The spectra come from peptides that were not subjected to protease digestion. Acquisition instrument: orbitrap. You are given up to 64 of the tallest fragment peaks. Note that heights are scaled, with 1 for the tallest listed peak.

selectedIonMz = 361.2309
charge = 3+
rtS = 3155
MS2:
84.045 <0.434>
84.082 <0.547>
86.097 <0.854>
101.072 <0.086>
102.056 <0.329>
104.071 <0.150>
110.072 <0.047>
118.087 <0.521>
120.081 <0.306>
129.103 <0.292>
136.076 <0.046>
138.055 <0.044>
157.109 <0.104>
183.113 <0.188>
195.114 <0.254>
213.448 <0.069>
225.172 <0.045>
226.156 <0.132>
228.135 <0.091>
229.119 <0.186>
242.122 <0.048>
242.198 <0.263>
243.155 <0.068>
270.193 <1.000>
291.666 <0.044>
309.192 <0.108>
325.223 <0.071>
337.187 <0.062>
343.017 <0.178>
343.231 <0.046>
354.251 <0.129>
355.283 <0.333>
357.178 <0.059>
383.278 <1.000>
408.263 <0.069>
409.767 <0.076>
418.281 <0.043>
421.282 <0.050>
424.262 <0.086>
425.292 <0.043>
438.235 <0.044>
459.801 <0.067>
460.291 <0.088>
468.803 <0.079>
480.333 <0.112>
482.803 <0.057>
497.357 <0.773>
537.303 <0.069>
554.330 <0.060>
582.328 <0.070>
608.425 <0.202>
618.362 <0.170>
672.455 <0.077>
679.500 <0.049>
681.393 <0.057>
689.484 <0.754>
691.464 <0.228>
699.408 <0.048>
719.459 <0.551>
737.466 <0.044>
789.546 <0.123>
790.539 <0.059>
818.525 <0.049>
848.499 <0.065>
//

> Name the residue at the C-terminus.
Valine, written V.

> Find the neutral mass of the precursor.
Mass (neutral) 1080.671 Da, computed as (m/z − 1.00728) × 3.

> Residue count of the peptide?
It contains 9 residues.

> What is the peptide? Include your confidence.
1. RLLPKVQEV (confidence 99%)

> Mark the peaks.
84.045  imm E-H2O
84.082  imm K-NH3
86.097  imm L/I
101.072  imm Q
102.056  imm E
118.087  y1
226.156  int(PK)
228.135  int(VQ)
229.119  y2-H2O
242.198  a2
270.193  b2
325.223  int(PKV)
354.251  b6 2+
355.283  a3
357.178  y3-H2O
383.278  b3
409.767  b7-NH3 2+
418.281  b7 2+
480.333  b4
482.803  b8 2+
582.328  int(PKVQE)
608.425  b5
681.393  y6-H2O
689.484  b6-H2O
699.408  y6
818.525  b7-NH3

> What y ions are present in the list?
y1 and y6.